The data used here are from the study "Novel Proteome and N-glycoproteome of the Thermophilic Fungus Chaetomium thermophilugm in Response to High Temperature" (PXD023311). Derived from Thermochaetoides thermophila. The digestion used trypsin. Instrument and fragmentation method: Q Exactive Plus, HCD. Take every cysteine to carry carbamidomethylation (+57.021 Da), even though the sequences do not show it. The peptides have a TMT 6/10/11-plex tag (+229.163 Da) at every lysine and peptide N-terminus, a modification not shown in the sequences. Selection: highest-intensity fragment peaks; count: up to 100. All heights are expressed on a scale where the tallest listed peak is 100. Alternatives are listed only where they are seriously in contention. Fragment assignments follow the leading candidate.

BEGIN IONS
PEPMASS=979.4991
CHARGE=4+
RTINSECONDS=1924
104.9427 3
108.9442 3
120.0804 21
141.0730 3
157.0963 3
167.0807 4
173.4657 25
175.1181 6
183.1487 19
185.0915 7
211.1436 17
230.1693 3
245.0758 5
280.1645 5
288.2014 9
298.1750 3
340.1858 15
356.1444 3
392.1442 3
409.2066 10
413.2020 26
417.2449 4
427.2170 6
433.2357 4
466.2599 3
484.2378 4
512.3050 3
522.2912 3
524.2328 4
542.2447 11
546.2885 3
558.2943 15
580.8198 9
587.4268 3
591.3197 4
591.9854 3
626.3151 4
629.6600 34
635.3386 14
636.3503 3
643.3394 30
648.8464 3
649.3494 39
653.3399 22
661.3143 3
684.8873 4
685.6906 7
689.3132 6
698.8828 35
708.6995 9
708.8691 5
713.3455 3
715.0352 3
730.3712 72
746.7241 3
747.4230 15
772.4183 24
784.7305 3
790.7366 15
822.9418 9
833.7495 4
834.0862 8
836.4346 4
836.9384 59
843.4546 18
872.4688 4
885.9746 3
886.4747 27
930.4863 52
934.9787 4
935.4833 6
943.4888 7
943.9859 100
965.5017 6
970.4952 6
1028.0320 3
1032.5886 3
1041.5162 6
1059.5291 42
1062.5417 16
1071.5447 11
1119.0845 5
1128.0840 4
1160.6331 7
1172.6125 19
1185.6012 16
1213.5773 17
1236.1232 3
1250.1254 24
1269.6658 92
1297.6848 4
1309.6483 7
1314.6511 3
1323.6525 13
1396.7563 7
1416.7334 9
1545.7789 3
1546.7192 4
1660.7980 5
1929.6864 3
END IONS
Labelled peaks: 175.1181 is y1 +R, 288.2014 is y2 +L, 417.2449 is y3 +E, 546.2885 is y4 +E, 643.3394 is y5 +P, 730.3712 is y6 +S, 843.4546 is y7 +I, 930.4863 is y8 +S, 1059.5291 is y9 +E, 1172.6125 is y10 +L, 1269.6658 is y11 +P, 635.3386 is y11 2+, 1416.7334 is y12 +F, 708.8691 is y12 2+, 1545.7789 is y13 +E, 1660.7980 is y14 +D, 1309.6483 is y23 2+, 587.4268 is b1 +K, 1160.6331 is b5, 580.8198 is b5 2+, 1297.6848 is b6 +H, 649.3494 is b6 2+, 433.2357 is b6 3+, 1396.7563 is b7 +V, 698.8828 is b7 2+, 466.2599 is b7 3+, 772.4183 is b8 2+ +F, 836.9384 is b9 2+ +E, 558.2943 is b9 3+, 886.4747 is b10 2+ +V, 591.3197 is b10 3+, 943.9859 is b11 2+ +D, 629.6600 is b11 3+, 653.3399 is b12 3+ +A, 1028.0320 is b13 2+ +P, 685.6906 is b13 3+, 1071.5447 is b14 2+ +S, 1128.0840 is b15 2+ +I, 1185.6012 is b16 2+ +D, 790.7366 is b16 3+, 1250.1254 is b17 2+ +E, 833.7495 is b17 3+, 1323.6525 is b18 2+ +F, 1062.5417 is b23 3+, 626.3151 is y5-NH3, 713.3455 is y6-NH3, 1041.5162 is y9-H2O, 934.9787 is b11-H2O 2+, 970.4952 is b12-H2O 2+, 1119.0845 is b15-H2O 2+, 1314.6511 is b18-H2O 2+, 157.0963 is internal PS-CO, 167.0807 is internal PS-H2O, 183.1487 is internal PL-CO, 185.0915 is internal PS, 211.1436 is internal PL, 245.0758 is internal DE, 280.1645 is internal PSI-H2O, 298.1750 is internal PSI, 340.1858 is internal PLE, 356.1444 is internal PEE, 392.1442 is internal DEF, 413.2020 is internal PSID, 427.2170 is internal PLES, 542.2447 is internal PSIDE, 689.3132 is internal PSIDEF, 120.0804 is immonium F, 230.1693 is whole tag, 834.0862 is b17 3+ iso1, 935.4833 is b11-H2O 2+ iso1
Match: KWEEEHVFEVDAPSIDEFPLESISPEELR
How sure: secure
Next best: none found
Elemental formula: C172[13C]8H270N38[15N]2O57
Monoisotopic mass: 3913.9668 Da
Precursor error: +0.1 ppm
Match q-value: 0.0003
Protein match: leucine--tRNA ligase (CTHT_0015400, G0S1Z5)
Protein positions: 40-68
Protein's organism: Chaetomium thermophilum
Order not fixed by the main ion series: W2-E5